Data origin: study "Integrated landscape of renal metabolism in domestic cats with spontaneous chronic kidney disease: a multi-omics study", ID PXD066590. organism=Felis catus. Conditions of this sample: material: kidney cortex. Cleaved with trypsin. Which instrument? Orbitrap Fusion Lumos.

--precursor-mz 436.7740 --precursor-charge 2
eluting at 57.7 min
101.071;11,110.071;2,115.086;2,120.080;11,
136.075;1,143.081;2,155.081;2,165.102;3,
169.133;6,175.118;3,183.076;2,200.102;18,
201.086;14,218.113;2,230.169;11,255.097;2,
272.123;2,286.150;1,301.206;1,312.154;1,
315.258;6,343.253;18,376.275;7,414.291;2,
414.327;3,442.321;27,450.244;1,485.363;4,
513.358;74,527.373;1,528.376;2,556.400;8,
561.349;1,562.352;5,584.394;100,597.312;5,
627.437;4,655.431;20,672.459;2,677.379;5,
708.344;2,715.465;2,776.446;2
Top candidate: [TMT6plex]-VLAAAAAG 0.75; else another sequence or form 0.25
Fragment ions:
* 115.086 = internal-AA-CO
* 143.081 = internal-AA
* 200.102 = y(3)-H2O
* 218.113 = y(3)
* 230.169 = whole tag
* 414.327 = a(2)
* 442.321 = b(2)
* 485.363 = a(3)
* 513.358 = b(3)
* 556.400 = a(4)
* 584.394 = b(4)
* 627.437 = a(5)
* 655.431 = b(5)